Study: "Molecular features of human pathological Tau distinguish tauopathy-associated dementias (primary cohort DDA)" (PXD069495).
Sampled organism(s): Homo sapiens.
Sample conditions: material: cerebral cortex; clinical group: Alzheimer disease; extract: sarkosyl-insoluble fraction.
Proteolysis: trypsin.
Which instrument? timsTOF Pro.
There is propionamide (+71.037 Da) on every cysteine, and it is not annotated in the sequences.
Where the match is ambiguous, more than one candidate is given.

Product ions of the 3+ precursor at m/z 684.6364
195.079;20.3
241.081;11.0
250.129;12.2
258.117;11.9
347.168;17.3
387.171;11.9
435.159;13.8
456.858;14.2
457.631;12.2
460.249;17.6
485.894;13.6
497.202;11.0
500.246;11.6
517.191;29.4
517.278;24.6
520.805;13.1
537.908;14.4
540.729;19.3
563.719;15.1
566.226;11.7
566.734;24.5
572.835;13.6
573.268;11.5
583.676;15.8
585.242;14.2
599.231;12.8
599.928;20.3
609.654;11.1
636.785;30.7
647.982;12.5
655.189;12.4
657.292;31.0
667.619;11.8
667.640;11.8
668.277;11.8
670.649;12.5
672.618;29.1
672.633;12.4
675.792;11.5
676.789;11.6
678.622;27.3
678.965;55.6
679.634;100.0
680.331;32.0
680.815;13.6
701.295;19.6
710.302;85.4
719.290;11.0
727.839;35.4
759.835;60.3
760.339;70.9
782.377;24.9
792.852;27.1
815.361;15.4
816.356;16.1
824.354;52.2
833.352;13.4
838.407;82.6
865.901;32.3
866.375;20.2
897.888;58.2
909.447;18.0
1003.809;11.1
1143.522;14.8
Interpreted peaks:
m/z 347.168: y3 +GDR
m/z 460.249: y4 +L
m/z 517.278: y5 +G
m/z 680.331: y6 +Y
m/z 838.407: y8 +GT
m/z 909.447: y9 +A
m/z 1143.522: y11 +D[Dehydrated]H
m/z 636.785: y12^2 +E
m/z 710.302: y13^2 +M[Oxidation]
m/z 759.835: y14^2 +V
m/z 824.354: y15^2 +E
m/z 897.888: y16^2 +F
m/z 500.246: y5-NH3
m/z 701.295: y13-H2O^2
m/z 727.839: y14-CH4SO^2
m/z 815.361: y15-H2O^2
m/z 241.081: b2-NH3
m/z 387.171: b3-H2O
m/z 517.191: b4-NH3
m/z 563.719: b9-NH3^2
m/z 599.231: b10-NH3^2
m/z 678.622: prec-H2O^3
m/z 678.965: prec-NH3^3
m/z 760.339: y14^2 isotope
Call: QEFEVM[Oxidation]ED[Dehydrated]HAGTYGLGDR, 0.80 or QEFEVM[Oxidation]E[Dehydrated]DHAGTYGLGDR, 0.10
Taxon: Homo sapiens